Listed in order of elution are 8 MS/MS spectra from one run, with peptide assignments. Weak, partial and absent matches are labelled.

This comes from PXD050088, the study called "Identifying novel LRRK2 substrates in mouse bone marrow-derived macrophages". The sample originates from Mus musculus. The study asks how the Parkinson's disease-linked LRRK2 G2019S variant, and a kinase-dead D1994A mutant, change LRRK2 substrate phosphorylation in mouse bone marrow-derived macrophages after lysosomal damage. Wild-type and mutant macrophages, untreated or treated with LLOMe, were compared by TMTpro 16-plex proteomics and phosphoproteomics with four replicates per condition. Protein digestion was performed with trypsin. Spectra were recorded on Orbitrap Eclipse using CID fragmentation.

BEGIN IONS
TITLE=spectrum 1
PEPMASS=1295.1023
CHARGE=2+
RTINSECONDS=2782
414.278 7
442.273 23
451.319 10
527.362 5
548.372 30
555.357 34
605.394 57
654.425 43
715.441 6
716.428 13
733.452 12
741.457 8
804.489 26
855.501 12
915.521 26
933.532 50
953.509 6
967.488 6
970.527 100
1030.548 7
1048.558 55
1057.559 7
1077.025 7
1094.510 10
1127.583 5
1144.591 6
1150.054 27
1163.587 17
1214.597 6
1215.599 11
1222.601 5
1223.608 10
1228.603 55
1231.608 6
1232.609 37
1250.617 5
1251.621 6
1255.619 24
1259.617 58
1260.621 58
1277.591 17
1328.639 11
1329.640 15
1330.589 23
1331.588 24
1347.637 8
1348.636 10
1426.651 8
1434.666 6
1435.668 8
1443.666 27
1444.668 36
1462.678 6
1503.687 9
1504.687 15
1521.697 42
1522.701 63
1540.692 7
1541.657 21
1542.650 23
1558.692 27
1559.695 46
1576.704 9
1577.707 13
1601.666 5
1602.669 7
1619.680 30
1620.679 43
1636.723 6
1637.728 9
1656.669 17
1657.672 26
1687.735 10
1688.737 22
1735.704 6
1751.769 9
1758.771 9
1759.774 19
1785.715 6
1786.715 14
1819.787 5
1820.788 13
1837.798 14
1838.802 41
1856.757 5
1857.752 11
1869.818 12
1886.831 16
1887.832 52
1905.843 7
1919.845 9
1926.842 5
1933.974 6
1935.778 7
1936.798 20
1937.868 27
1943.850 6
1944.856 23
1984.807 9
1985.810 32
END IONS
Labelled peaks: 451.319 (y1), 548.372 (y2), 605.394 (y3), 733.452 (y4), 804.489 (y5), 933.532 (y6), 1048.558 (y7), 1163.587 (y8), 1330.589 (y9), 1619.680 (y12), 1935.778 (y15), 442.273 (b1), 555.357 (b2), 654.425 (b3), 741.457 (b4), 855.501 (b5), 970.527 (b6), 1057.559 (b7), 1144.591 (b8), 1259.617 (b9), 1656.669 (b12), 1785.715 (b13), 1856.757 (b14), 1984.807 (b15), 715.441 (y4-H2O), 716.428 (y4-NH3), 915.521 (y6-H2O), 1030.548 (y7-H2O), 1232.609 (y9-H3PO4), 1347.637 (y10-H3PO4), 1434.666 (y11-H3PO4), 1521.697 (y12-H3PO4), 1601.666 (y12-H2O), 1636.723 (y13-H3PO4), 1837.798 (y15-H3PO4), 953.509 (b6-NH3), 1328.639 (b10-H3PO4), 1443.666 (b11-H3PO4), 1558.692 (b12-H3PO4), 1687.735 (b13-H3PO4), 1758.771 (b14-H3PO4), 1886.831 (b15-H3PO4), 1943.850 (b16-H3PO4), 414.278 (a1), 527.362 (a2), 1260.621 (b9 M+1), 1329.640 (b10-H3PO4 M+1), 1331.588 (y9 M+1), 1348.636 (y10-H3PO4 M+1), 1435.668 (y11-H3PO4 M+1), 1444.668 (b11-H3PO4 M+1), 1522.701 (y12-H3PO4 M+1), 1559.695 (b12-H3PO4 M+1), 1602.669 (y12-H2O M+1), 1620.679 (y12 M+1), 1637.728 (y13-H3PO4 M+1), 1657.672 (b12 M+1), 1857.752 (b14 M+1)
Top candidate: (tmtpro)-HIVSNDSSDS(ph)DDEAQGPK(tmtpro)
Match confidence: 99%
Calculated mass: 2588.1889 Da | Precursor mass error: +0.5 ppm | Neutral mass: 2588.190 Da

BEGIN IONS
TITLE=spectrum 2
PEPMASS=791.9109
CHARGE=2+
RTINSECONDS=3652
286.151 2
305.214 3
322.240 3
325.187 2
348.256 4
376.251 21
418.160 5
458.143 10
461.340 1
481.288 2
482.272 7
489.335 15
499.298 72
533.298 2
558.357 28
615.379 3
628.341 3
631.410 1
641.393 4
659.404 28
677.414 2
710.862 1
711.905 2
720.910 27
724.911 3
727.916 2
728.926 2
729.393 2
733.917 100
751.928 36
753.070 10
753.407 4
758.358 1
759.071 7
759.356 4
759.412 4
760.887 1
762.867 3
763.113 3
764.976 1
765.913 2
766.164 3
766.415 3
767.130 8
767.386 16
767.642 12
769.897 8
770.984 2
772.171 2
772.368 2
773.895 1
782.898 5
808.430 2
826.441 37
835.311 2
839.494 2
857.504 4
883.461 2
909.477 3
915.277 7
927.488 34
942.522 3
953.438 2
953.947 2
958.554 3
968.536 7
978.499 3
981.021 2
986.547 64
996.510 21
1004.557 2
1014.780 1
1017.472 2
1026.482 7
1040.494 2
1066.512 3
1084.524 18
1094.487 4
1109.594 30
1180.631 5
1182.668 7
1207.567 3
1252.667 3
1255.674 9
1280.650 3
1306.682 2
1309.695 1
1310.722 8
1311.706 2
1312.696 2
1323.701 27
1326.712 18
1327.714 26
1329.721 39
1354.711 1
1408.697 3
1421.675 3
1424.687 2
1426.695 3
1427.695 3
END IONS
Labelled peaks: 499.298 (y4), 628.341 (y5), 729.393 (y6), 826.441 (y7), 927.488 (y8), 1094.487 (y9), 1207.567 (y10), 376.251 (b1), 489.335 (b2), 1084.524 (b7), 1280.650 (b9), 1408.697 (b10), 286.151 (y2-NH3), 481.288 (y4-H2O), 482.272 (y4-NH3), 808.430 (y7-H2O), 909.477 (y8-H2O), 996.510 (y9-H3PO4), 1109.594 (y10-H3PO4), 558.357 (b3-H3PO4), 659.404 (b4-H3PO4), 857.504 (b6-H3PO4), 986.547 (b7-H3PO4), 1066.512 (b7-H2O), 1182.668 (b9-H3PO4), 1310.722 (b10-H3PO4), 348.256 (a1), 461.340 (a2), 325.187 (internal-PVQ), 305.214 (tag ion)
Top candidate: (tmtpro)-ALS(ph)TPTEPVQR
Match confidence: 95%
Calculated mass: 1581.8088 Da | Precursor mass error: -1.0 ppm | Neutral mass: 1581.807 Da

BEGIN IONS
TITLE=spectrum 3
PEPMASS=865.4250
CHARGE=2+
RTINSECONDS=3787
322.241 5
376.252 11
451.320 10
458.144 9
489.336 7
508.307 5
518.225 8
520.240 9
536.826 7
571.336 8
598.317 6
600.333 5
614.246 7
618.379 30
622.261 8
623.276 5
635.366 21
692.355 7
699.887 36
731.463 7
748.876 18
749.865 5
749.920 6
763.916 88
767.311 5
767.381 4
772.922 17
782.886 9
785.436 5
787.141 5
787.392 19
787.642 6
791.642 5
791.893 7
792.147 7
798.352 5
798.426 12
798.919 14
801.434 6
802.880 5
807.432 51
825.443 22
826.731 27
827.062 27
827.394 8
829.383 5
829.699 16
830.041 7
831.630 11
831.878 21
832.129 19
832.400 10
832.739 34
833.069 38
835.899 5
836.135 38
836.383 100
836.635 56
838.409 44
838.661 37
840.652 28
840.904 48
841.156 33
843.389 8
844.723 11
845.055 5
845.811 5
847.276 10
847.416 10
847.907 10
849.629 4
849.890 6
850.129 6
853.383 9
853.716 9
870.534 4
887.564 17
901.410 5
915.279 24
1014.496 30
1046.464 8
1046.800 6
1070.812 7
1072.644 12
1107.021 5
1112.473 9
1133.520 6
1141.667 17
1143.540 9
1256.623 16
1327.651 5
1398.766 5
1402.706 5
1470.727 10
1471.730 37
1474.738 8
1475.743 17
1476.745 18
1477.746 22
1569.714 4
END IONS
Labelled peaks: 1112.473 (y9), 376.252 (b1), 489.336 (b2), 618.379 (b3), 731.463 (b4), 887.564 (b5), 1072.644 (b7), 536.826 (b7(2+)), 748.876 (b10(2+)), 901.410 (y8-H3PO4), 1014.496 (y9-H3PO4), 1143.540 (y10-H3PO4), 1256.623 (y11-H3PO4), 870.534 (b5-NH3), 1141.667 (b8-H3PO4), 571.336 (b8-H3PO4(2+)), 635.366 (b9-H3PO4(2+)), 1398.766 (b10-H3PO4), 699.887 (b10-H3PO4(2+)), 763.916 (b11-H3PO4(2+))
Top candidate: (tmtpro)-ALELRGQS(ph)QEQS
Match confidence: 99%
Calculated mass: 1728.8368 Da | Precursor mass error: -0.8 ppm | Neutral mass: 1728.835 Da

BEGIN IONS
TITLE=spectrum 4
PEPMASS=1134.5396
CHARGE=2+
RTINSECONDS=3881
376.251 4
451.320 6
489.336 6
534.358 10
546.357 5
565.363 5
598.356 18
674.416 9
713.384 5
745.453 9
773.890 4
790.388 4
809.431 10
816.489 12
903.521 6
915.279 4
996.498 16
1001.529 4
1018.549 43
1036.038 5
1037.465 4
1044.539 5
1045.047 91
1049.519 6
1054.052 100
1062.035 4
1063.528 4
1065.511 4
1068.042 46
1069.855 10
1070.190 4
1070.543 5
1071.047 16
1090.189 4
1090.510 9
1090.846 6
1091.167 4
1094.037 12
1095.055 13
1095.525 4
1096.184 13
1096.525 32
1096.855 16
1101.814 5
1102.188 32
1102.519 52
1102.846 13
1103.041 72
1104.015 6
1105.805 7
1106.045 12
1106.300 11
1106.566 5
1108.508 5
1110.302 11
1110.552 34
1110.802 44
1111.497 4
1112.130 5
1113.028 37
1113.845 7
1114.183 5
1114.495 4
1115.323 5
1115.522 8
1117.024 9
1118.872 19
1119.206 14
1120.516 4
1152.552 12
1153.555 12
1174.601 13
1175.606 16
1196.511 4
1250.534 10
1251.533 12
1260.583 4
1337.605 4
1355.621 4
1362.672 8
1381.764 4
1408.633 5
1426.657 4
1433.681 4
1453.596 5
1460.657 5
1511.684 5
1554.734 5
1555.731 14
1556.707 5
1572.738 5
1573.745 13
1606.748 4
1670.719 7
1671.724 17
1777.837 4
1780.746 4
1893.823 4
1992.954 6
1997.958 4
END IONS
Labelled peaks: 451.320 (y1), 598.356 (y2), 713.384 (y3), 996.498 (y6), 1250.534 (y8), 376.251 (b1), 489.336 (b2), 546.357 (b3), 674.416 (b4), 745.453 (b5), 816.489 (b6), 903.521 (b7), 1018.549 (b8), 1426.657 (b12), 1670.719 (b14), 534.358 (y2-CH4SO), 1065.511 (y7-H3PO4), 1152.552 (y8-H3PO4), 1001.529 (b8-NH3), 1174.601 (b10-H3PO4), 1408.633 (b12-H2O), 1572.738 (b14-H3PO4), 1153.555 (y8-H3PO4 M+1), 1175.606 (b10-H3PO4 M+1), 1251.533 (y8 M+1)
Top candidate: (tmtpro)-ALGQAASDSS(ph)GPEDM(ox)K(tmtpro)
Match confidence: 75%
Alternatives: (tmtpro)-ALGQAASDS(ph)SGPEDM(ox)K(tmtpro) - 25%
Positional isomers that this scan does not fully resolve.
Neutral mass: 2267.065 Da

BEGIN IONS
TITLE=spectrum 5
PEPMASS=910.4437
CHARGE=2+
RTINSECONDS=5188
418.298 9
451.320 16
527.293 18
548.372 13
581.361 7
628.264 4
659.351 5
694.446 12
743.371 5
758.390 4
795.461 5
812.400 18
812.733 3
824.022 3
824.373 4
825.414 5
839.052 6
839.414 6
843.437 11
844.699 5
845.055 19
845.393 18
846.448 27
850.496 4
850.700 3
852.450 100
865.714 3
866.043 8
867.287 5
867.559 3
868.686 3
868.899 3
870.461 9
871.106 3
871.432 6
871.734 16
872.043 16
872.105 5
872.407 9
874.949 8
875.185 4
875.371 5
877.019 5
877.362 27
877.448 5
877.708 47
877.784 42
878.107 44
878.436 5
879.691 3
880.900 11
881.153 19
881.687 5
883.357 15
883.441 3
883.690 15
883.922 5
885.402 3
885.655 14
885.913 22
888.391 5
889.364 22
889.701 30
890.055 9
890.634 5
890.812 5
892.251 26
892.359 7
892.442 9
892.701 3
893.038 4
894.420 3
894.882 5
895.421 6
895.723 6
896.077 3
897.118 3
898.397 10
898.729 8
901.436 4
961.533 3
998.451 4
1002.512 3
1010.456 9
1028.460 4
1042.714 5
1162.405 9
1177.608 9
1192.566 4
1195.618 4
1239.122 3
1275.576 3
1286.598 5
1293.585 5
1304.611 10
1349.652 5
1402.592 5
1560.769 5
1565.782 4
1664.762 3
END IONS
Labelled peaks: 527.293 (y5), 743.371 (y7), 872.407 (y8), 1402.592 (y12), 418.298 (b1), 581.361 (b2), 694.446 (b3), 1293.585 (b8), 1028.460 (y10-H3PO4), 1304.611 (y12-H3PO4), 843.437 (b4-H2O), 850.496 (b5-H3PO4), 1195.618 (b8-H3PO4), 1275.576 (b8-H2O), 901.436 (parent-H2O(2+))
Top candidate: (tmtpro)-LYLS(ph)SESESPAPR
Match confidence: 50%
Alternatives: (tmtpro)-LYLSS(ph)ESESPAPR - 40%
Positional isomers that this scan does not fully resolve.
Neutral mass: 1818.873 Da

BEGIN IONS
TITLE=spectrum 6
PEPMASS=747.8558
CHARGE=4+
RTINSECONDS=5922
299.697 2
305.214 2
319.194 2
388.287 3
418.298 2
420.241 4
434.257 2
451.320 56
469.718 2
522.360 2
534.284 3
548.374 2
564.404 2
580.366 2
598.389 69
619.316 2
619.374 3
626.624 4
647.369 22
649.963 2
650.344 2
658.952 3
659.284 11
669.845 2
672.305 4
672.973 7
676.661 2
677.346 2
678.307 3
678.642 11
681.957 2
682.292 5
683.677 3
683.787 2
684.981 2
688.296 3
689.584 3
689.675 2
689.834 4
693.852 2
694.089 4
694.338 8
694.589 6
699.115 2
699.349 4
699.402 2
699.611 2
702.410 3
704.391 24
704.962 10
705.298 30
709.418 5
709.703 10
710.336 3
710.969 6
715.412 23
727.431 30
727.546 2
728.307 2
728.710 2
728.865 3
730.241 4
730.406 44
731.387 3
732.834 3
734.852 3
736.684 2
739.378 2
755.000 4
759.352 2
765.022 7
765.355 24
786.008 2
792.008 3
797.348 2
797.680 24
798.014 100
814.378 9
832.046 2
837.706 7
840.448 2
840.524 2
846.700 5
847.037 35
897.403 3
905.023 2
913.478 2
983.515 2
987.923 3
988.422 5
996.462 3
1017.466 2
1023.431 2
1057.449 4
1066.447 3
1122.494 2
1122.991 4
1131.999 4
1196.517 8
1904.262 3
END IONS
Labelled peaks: 451.320 (y1), 598.389 (y2), 299.697 (y2(2+)), 727.431 (y3), 840.524 (y4), 434.257 (b1), 469.718 (b5(2+)), 987.923 (b13(2+)), 658.952 (b13(3+)), 797.680 (b17(3+)), 846.700 (b18(3+)), 709.418 (y3-H2O), 840.448 (b5-H3PO4), 1017.466 (b6-H2O), 1066.447 (b15-NH3(2+)), 1122.494 (b16-H2O(2+)), 1122.991 (b16-NH3(2+)), 305.214 (tag ion), 988.422 (b13(2+) M+1)
Top candidate: (tmtpro)-ELSHS(ph)PPRENS(ph)FESSLEFK(tmtpro)
Match confidence: 45%
Alternatives: (tmtpro)-ELS(ph)HSPPRENS(ph)FESSLEFK(tmtpro) - 20%; (tmtpro)-ELSHS(ph)PPRENSFES(ph)SLEFK(tmtpro) - 5%; (tmtpro)-ELS(ph)HS(ph)PPRENSFESSLEFK(tmtpro) - 5%
Positional isomers that this scan does not fully resolve.
Neutral mass: 2987.394 Da

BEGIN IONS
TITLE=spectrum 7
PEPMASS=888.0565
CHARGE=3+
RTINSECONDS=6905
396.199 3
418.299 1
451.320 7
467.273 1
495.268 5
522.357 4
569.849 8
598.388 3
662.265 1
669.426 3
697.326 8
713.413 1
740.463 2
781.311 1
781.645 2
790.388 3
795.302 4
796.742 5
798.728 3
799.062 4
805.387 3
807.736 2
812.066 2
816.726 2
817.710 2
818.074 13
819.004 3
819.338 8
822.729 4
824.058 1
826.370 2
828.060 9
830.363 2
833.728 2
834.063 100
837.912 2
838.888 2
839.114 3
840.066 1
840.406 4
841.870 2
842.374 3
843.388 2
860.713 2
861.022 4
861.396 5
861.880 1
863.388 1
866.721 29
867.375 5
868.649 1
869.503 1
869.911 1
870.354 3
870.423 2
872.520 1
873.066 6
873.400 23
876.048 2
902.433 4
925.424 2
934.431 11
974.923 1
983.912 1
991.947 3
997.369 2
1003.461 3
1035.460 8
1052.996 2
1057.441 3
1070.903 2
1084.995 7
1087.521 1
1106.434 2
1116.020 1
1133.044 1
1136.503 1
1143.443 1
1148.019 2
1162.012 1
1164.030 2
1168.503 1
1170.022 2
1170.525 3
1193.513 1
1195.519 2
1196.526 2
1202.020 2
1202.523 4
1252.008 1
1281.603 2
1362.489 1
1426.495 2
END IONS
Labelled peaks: 451.320 (y1), 522.357 (y2), 669.426 (y3), 740.463 (y4), 869.503 (y5), 569.849 (y7(2+)), 1035.460 (y14(2+)), 1084.995 (y15(2+)), 1168.503 (y16(2+)), 997.369 (b16(2+)), 1070.903 (b17(2+)), 1106.434 (b18(2+)), 1148.019 (y17-H3PO4(2+)), 396.199 (b4-H3PO4), 495.268 (b5-H3PO4), 662.265 (b6-H3PO4), 1426.495 (b12-H3PO4), 1057.441 (b18-H3PO4(2+))
Top candidate: (ac)-ARGS(ph)VS(ph)DEEMMELREAFAK(tmtpro)
Match confidence: 99%
Calculated mass: 2661.1542 Da | Precursor mass error: -2.4 ppm | Neutral mass: 2661.148 Da

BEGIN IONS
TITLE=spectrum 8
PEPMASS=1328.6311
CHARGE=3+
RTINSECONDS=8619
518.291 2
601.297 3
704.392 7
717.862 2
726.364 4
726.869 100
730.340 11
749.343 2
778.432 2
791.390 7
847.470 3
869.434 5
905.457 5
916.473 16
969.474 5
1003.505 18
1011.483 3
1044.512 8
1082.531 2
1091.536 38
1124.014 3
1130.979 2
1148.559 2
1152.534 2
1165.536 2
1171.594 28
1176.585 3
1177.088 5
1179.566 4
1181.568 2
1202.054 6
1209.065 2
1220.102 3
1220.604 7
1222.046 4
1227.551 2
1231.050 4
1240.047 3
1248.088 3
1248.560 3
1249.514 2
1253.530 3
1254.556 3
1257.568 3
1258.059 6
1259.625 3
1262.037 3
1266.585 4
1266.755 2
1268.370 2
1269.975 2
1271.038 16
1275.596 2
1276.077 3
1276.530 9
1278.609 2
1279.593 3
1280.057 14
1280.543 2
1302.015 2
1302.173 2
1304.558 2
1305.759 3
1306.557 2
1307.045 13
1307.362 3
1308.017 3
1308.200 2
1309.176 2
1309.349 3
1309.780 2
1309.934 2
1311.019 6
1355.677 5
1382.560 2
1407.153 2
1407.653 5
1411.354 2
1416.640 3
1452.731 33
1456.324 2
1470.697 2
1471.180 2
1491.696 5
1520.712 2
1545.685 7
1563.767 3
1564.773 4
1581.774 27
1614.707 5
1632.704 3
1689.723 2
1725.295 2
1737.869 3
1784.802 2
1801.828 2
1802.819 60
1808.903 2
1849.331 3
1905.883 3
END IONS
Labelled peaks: 518.291 (y4), 704.392 (y6), 916.473 (y8), 1003.505 (y9), 1171.594 (y11), 1355.677 (y13), 1452.731 (y14), 726.869 (y14(2+)), 1581.774 (y15), 791.390 (y15(2+)), 1737.869 (y17), 869.434 (y17(2+)), 1808.903 (y18), 969.474 (y19(2+)), 1091.536 (y21(2+)), 1176.585 (y23(2+)), 1220.102 (y24(2+)), 1470.697 (y28(2+)), 1044.512 (b6), 1416.640 (b9), 1545.685 (b10), 1632.704 (b11), 1689.723 (b12), 1802.819 (b13), 717.862 (y14-H2O(2+)), 1563.767 (y15-H2O), 1082.531 (y21-H2O(2+)), 847.470 (b5-H3PO4), 1614.707 (b11-H2O), 1784.802 (b13-H2O), 601.297 (internal-PFEAGV), 1177.088 (y23(2+) M+1), 1220.604 (y24(2+) M+1), 1564.773 (y15-H2O M+1)
Top candidate: (tmtpro)-QVM(ox)S(ph)VVQDEESGLPFEAGVEPPSPASPDSVTELR
Match confidence: 99%
Calculated mass: 3982.8720 Da | Precursor mass error: -0.1 ppm | Neutral mass: 3982.871 Da